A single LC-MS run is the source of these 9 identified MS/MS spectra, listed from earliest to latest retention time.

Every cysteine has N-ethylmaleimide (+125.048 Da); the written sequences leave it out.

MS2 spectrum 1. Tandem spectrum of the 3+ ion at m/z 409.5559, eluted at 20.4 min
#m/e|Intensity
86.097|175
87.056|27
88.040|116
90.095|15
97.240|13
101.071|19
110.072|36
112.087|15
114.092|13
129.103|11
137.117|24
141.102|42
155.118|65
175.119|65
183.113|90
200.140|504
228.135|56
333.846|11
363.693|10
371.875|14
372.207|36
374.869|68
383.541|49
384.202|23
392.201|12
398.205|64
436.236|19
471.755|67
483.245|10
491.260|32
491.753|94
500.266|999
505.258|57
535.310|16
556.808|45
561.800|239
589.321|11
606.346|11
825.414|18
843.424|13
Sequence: NIGAQHAFGRR
Estimated probability: 99%
Elemental formula: C52H83N21O14
Theoretical neutral mass: 1225.6428 Da
Precursor mass error: +2.5 ppm
Bonds covered: 8 of 10
Residues the ladder does not order: F8-R10
Labelled peaks: imm. L/I at 86.097; a1+ at 87.056; imm. Q at 101.071; imm. H at 110.072; imm. R-NH3 at 112.087; y1+ at 175.119; a2+ at 200.140; b2+ at 228.135; y9+++ at 333.846; y6-NH3++ at 363.693; y6++ at 372.207; y7++ at 436.236; y8++ at 471.755; y9-NH3++ at 491.753; y9++ at 500.266; y4+ at 535.310; y10++ at 556.808; y5-NH3+ at 589.321; y5+ at 606.346

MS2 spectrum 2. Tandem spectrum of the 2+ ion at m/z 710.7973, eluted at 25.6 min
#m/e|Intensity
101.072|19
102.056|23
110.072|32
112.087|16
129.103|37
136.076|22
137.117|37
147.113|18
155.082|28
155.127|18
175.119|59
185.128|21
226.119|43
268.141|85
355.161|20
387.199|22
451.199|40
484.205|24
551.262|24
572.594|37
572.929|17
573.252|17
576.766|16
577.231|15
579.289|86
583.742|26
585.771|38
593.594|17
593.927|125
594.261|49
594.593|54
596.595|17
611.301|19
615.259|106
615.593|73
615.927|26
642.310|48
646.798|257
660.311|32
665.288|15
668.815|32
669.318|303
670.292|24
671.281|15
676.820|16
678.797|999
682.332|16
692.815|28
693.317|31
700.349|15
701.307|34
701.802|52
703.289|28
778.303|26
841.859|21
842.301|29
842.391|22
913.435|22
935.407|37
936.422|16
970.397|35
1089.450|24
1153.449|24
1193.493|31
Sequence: [-17.0265]-QRPVDM[+15.9949]EDM[+15.9949]ER
Estimated probability: 90%
Elemental formula: C55H89N17O23S2
Theoretical neutral mass: 1419.5759 Da
Precursor mass error: +2.9 ppm
Bonds covered: 4 of 10
Residues the ladder does not order: Q1-R2, P3-D5, M6-D8, M9-E10
Labelled peaks: imm. Q at 101.072; imm. E at 102.056; imm. R-NH3 at 112.087; y1+ at 175.119; b2+ at 268.141; y3-CH4SO+ at 387.199; y3+ at 451.199; y9++ at 577.231; b5+ at 579.289; precursor-CH4SO++ at 678.797; y6-CH4SO+ at 778.303; y6+ at 842.301; b8+ at 970.397; y9-CH4SO+ at 1089.450; y9+ at 1153.449

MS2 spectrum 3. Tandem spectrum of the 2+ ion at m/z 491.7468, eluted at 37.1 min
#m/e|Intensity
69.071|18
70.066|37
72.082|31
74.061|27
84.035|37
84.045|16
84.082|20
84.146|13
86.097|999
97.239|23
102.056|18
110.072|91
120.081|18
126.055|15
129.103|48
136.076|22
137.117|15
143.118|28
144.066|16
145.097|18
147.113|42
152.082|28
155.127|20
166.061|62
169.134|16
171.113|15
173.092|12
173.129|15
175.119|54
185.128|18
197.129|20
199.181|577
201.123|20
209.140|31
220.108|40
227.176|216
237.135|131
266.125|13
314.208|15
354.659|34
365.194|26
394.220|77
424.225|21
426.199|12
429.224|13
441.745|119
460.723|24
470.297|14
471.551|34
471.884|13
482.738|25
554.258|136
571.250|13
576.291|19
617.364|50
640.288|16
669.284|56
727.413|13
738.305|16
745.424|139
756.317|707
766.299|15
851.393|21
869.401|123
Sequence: ILSDSYER
Estimated probability: 99%
Elemental formula: C42H67N11O16
Theoretical neutral mass: 981.4767 Da
Precursor mass error: +2.4 ppm
Bonds covered: 5 of 7
Residues the ladder does not order: S5-E7
Labelled peaks: imm. E-H2O at 84.045; imm. L/I at 86.097; imm. E at 102.056; imm. Y at 136.076; internal LS-CO at 173.129; y1+ at 175.119; a2+ at 199.181; internal LS at 201.123; b2+ at 227.176; b3+ at 314.208; y7-H2O++ at 426.199; precursor-H2O++ at 482.738; y4+ at 554.258; y5+ at 669.284; y6-H2O+ at 738.305; y6+ at 756.317; y7-H2O+ at 851.393; y7+ at 869.401

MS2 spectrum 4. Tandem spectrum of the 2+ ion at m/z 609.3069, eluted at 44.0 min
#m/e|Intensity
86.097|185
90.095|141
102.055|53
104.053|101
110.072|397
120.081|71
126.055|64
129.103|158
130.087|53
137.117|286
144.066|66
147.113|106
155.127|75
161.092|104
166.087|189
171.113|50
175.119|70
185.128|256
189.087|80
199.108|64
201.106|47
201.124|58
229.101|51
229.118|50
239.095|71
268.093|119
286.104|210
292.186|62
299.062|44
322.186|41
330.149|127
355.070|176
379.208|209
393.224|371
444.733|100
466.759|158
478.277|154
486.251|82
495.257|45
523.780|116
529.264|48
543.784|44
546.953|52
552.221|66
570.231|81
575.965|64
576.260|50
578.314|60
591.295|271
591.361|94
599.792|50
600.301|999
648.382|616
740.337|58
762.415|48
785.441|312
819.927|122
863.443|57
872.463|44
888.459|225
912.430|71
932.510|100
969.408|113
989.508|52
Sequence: MPTPFATSHTK
Estimated probability: 90%
Elemental formula: C54H84N14O16S
Theoretical neutral mass: 1216.5910 Da
Precursor mass error: +6.7 ppm
Bonds covered: 4 of 10
Residues the ladder does not order: P4-T10
Labelled peaks: imm. M at 104.053; imm. H at 110.072; imm. F at 120.081; y1-H2O+ at 129.103; y1-NH3+ at 130.087; y1+ at 147.113; a2+ at 201.106; b2+ at 229.101; b3+ at 330.149; y8++ at 444.733; y9-H2O++ at 486.251; y9++ at 495.257; y10++ at 543.784; precursor-H2O++ at 600.301; y8+ at 888.459; y9+ at 989.508

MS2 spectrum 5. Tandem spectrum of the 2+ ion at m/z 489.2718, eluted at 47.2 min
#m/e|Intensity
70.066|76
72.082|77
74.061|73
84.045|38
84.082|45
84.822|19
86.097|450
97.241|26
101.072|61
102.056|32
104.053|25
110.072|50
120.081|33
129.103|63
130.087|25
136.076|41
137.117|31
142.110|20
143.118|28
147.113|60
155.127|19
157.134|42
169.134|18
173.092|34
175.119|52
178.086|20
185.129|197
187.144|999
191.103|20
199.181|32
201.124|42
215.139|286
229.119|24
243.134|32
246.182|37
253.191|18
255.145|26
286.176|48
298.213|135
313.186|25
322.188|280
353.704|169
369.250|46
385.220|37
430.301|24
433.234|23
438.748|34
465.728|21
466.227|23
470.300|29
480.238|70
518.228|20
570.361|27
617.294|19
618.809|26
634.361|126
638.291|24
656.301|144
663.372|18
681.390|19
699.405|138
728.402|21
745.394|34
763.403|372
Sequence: TLEGM[+15.9949]ALVK
Estimated probability: 99%
Elemental formula: C42H76N10O14S
Theoretical neutral mass: 976.5263 Da
Precursor mass error: +2.8 ppm
Bonds covered: 6 of 8
Residues the ladder does not order: G4-M5, A6-L7
Labelled peaks: imm. V at 72.082; a1+ at 74.061; imm. E-H2O at 84.045; imm. K-NH3 at 84.082; imm. L/I at 86.097; imm. E at 102.056; imm. M at 104.053; y1-H2O+ at 129.103; y1-NH3+ at 130.087; y1+ at 147.113; internal AL-CO at 157.134; internal AL at 185.129; a2+ at 187.144; b2+ at 215.139; internal LE at 243.134; y2+ at 246.182; y4+ at 430.301; y8++ at 438.748; y6-CH4SO+ at 570.361; y6+ at 634.361; y7-CH4SO+ at 699.405; y7-H2O+ at 745.394; y7+ at 763.403

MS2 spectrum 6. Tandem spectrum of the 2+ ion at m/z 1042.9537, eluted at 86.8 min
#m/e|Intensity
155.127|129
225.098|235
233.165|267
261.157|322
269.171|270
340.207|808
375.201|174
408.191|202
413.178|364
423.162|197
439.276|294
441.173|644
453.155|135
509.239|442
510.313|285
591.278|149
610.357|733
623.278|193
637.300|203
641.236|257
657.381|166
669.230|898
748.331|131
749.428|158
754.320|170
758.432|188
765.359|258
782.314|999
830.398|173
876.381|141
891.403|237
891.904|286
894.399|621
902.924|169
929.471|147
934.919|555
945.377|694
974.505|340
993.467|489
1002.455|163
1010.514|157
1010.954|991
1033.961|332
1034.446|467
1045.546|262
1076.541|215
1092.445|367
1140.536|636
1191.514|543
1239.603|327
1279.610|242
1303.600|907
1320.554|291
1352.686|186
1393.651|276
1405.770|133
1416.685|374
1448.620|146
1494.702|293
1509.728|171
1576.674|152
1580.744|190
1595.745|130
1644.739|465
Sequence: TDSHCIYFVEQQTM[+15.9949]NK
Estimated probability: 90%
Elemental formula: C89H133N23O31S2
Theoretical neutral mass: 2083.8979 Da
Precursor mass error: -2.4 ppm
Bonds covered: 13 of 15
Residues the ladder does not order: T1-D2, N15-K16
Labelled peaks: internal SH at 225.098; y2+ at 261.157; y3+ at 408.191; a4+ at 413.178; b4-H2O+ at 423.162; b4+ at 441.173; internal SHC at 453.155; y4+ at 509.239; y5+ at 637.300; a5+ at 641.236; b5+ at 669.230; y6-NH3+ at 748.331; a6+ at 754.320; y6+ at 765.359; b6+ at 782.314; y7-CH4SO+ at 830.398; y7-H2O+ at 876.381; y13++ at 891.403; y13++ isotope at 891.904; y7+ at 894.399; y14-CH4SO++ at 902.924; y8-CH4SO+ at 929.471; y14++ at 934.919; b7+ at 945.377; y8+ at 993.467; precursor-CH4SO++ at 1010.954; precursor-H2O++ at 1033.961; precursor-NH3++ at 1034.446; y9-CH4SO+ at 1076.541; b8+ at 1092.445; y9+ at 1140.536; b9+ at 1191.514; y10-CH4SO+ at 1239.603; y10+ at 1303.600; b10+ at 1320.554; y11-CH4SO+ at 1352.686; y11+ at 1416.685; b11+ at 1448.620; b12+ at 1576.674; y12-CH4SO+ at 1580.744; y12+ at 1644.739

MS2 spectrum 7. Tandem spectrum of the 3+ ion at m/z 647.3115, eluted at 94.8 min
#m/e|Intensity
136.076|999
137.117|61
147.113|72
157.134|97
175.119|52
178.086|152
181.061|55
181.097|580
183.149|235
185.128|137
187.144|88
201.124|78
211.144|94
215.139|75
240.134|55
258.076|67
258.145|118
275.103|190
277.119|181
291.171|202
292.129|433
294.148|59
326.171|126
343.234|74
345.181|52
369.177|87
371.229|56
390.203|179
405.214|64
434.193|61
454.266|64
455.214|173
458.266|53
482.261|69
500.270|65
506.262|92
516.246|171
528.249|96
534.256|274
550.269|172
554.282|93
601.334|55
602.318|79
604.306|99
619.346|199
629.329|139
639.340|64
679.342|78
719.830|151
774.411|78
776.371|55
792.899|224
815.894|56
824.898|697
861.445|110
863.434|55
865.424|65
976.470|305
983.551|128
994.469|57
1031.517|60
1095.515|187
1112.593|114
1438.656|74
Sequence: YQPIDEVTESHLSFM[+15.9949]K
Estimated probability: 99%
Elemental formula: C86H130N20O29S
Theoretical neutral mass: 1938.9033 Da
Precursor mass error: +4.8 ppm
Bonds covered: 9 of 15
Residues the ladder does not order: Y1-Q2, D5-V7, S10-L12, S13-F14
Labelled peaks: imm. Y at 136.076; y1+ at 147.113; b2-NH3+ at 275.103; y2-NH3+ at 277.119; b2+ at 292.129; y2+ at 294.148; internal PID at 326.171; internal PIDE at 455.214; y4+ at 528.249; y14+++ at 550.269; internal PIDEV at 554.282; y12++ at 719.830; y13++ at 776.371; y14-CH4SO++ at 792.899; y14-H2O++ at 815.894; y14++ at 824.898; y7+ at 865.424; y8+ at 994.469; y9-CH4SO+ at 1031.517; y9+ at 1095.515; y12+ at 1438.656

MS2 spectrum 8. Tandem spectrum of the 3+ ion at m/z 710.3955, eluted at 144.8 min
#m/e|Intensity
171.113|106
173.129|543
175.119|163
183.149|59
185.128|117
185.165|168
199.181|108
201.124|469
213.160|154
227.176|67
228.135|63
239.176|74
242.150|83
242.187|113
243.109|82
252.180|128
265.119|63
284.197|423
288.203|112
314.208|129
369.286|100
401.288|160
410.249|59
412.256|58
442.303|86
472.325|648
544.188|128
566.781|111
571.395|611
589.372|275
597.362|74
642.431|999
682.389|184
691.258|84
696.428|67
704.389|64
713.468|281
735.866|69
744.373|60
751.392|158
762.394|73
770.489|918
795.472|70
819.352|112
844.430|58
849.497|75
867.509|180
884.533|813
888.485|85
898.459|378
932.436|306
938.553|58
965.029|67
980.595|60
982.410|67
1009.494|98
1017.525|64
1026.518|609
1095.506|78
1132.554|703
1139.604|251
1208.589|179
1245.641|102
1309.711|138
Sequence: SLLKFPSDEDLNGAAVALLR
Estimated probability: 99%
Elemental formula: C95H157N25O30
Theoretical neutral mass: 2128.1528 Da
Precursor mass error: +5.6 ppm
Bonds covered: 16 of 19
Residues the ladder does not order: S1-L2, P6-D8
Labelled peaks: internal AV at 171.113; a2+ at 173.129; y1+ at 175.119; internal AL at 185.128; internal LL-CO at 199.181; b2+ at 201.124; internal LL at 227.176; internal LN at 228.135; internal AAV at 242.150; internal LK at 242.187; internal NGA at 243.109; internal VAL at 284.197; y2+ at 288.203; b3+ at 314.208; y3+ at 401.288; b4+ at 442.303; y4+ at 472.325; internal PSDED at 544.188; b10++ at 566.781; y5+ at 571.395; b5+ at 589.372; y6+ at 642.431; precursor-H2O+++ at 704.389; y7+ at 713.468; b14-NH3++ at 735.866; b14++ at 744.373; y15-NH3++ at 762.394; y8+ at 770.489; y16++ at 844.430; y9-NH3+ at 867.509; y9+ at 884.533; b8+ at 888.485; y18++ at 965.029; y10-NH3+ at 980.595; b9+ at 1017.525; b10+ at 1132.554; b11+ at 1245.641

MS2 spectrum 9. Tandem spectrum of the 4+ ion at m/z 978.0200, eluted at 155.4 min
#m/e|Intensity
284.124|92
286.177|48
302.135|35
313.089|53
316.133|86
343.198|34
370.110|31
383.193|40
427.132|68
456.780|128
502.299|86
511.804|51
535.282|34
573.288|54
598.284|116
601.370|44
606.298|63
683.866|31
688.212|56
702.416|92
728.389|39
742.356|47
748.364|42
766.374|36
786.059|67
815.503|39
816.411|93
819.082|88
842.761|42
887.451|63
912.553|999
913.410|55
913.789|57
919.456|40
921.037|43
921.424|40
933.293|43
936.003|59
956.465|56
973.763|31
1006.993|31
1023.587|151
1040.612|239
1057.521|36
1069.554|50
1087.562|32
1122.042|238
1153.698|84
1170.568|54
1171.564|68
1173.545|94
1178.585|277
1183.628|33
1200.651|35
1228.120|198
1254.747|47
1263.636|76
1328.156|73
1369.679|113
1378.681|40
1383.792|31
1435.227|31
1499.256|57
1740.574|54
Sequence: KEPVGAM[+15.9949]SEDLPADVTKDLTEIVAETLQPLTVNQIK
Estimated probability: 90%
Elemental formula: C170H286N42O60S
Theoretical neutral mass: 3908.0340 Da
Precursor mass error: +4.3 ppm
Bonds covered: 15 of 35
Residues the ladder does not order: K1-L11, P12-L19, N33-K36
Labelled peaks: internal PAD at 284.124; internal AET at 302.135; y6-NH3++ at 343.198; internal EPVG at 383.193; y8++ at 456.780; y4+ at 502.299; y9-H2O++ at 511.804; y5+ at 601.370; y6+ at 702.416; b21+++ at 748.364; b22+++ at 786.059; y7+ at 815.503; b23+++ at 819.082; b24+++ at 842.761; y8+ at 912.553; b26+++ at 919.456; precursor-NH3++++ at 973.763; b19++ at 1006.993; y9-NH3+ at 1023.587; y9+ at 1040.612; b20++ at 1057.521; b21++ at 1122.042; y10+ at 1153.698; b11+ at 1173.545; b22++ at 1178.585; b23++ at 1228.120; y11+ at 1254.747; b24++ at 1263.636; b25++ at 1328.156; b26-H2O++ at 1369.679; b26++ at 1378.681; y12+ at 1383.792; b27++ at 1435.227; b28++ at 1499.256

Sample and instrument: Taxonomy: Drosophila melanogaster. Conditions of this sample: strain: S2R+; material: cells; silac mix: Hakai knockdown (heavy) vs lacZ control knockdown (light), forward. Proteolysis: trypsin. Instrument and fragmentation method: Q Exactive Plus, HCD.